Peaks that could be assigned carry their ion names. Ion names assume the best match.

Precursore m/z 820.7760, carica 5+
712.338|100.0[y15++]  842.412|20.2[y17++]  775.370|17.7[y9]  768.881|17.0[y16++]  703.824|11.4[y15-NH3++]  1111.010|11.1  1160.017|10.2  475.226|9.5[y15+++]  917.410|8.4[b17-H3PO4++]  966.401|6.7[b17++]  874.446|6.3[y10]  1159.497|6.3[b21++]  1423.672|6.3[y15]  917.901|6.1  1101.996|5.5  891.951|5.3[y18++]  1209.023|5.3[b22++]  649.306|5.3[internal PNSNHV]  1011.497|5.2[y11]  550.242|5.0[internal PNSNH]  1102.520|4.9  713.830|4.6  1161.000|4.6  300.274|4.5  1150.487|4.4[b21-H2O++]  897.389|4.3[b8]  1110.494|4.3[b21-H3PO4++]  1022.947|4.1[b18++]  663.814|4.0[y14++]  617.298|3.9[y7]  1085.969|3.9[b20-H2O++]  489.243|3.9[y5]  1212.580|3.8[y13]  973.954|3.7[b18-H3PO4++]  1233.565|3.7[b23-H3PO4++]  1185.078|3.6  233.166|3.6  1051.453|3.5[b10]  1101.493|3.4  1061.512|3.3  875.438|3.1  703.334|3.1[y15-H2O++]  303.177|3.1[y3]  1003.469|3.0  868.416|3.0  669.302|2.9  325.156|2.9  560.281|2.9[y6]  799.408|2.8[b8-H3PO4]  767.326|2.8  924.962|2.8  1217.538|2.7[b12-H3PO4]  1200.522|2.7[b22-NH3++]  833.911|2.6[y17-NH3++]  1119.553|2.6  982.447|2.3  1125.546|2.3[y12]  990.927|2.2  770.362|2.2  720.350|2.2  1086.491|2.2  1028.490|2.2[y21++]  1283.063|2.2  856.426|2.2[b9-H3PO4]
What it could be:
1. AVS(+79.97)PPHLDGPPS(+79.97)PRS(+79.97)PVIGSEVFLPNSNHVASGAGEAGR (highly likely)
Mods: phosphorylation on S3, phosphorylation on S12 and phosphorylation on S15; Monoisotopic mass: 4098.8391 Da; Mass error: +1.1 ppm; Matched intensity: 75%; Cleavages seen: 18 of 38; Source protein: Isoform PML-6 of Protein PML (PML, P29590-4); Precursor neutral mass: 4098.844 Da

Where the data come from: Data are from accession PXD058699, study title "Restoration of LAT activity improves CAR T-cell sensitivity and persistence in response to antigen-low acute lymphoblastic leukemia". The specimen is from Homo sapiens. Experimental condition: strain: Jurkat (CD22BBz CAR clone) co-incubated with NALM6; material: cells; time: 15 min co-incubation; extract: phosphopeptides (TiO2 and Fe-NTA enrichment); fraction: high pH fraction 5. Proteins were cut into peptides with trypsin. The mass spectrometer used was Q Exactive HF-X, with HCD as the fragmentation method.